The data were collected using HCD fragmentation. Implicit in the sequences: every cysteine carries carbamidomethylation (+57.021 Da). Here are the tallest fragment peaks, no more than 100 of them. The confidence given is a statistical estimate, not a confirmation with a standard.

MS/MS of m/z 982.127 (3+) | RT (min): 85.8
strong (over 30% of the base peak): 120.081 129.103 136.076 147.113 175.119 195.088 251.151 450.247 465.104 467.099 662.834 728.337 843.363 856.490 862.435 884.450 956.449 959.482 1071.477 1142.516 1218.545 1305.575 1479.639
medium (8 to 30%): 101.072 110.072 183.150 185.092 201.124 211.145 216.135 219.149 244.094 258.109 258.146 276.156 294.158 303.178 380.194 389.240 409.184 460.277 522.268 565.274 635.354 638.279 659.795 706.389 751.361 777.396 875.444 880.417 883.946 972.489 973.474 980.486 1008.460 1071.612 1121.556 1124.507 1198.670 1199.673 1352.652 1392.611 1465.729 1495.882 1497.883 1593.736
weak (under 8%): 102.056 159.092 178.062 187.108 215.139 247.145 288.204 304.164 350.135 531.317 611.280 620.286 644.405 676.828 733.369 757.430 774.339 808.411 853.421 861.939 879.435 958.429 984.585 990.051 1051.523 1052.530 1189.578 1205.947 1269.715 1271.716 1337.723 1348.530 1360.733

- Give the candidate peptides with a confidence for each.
  YGSVTEHPSPSPLLSSSFDLDYDFQR [0.99]

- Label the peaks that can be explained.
  101.072,Q immonium
102.056,E immonium
110.072,H immonium
120.081,F immonium
136.076,Y immonium
175.119,y1
303.178,y2
350.135,SFD internal
450.247,y3
565.274,y4
611.280,b12-18^2+
620.286,b12^2+
676.828,b13^2+
728.337,y5
733.369,b14^2+
774.339,b7
843.363,y6
956.449,y7
958.429,b9
1071.477,y8
1124.507,b11-18
1142.516,b11
1218.545,y9
1305.575,y10
1352.652,b13
1392.611,y11
1465.729,b14
1479.639,y12

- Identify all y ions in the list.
  y1, y2, y3, y4, y5, y6, y7, y8, y9, y10, y11 and y12.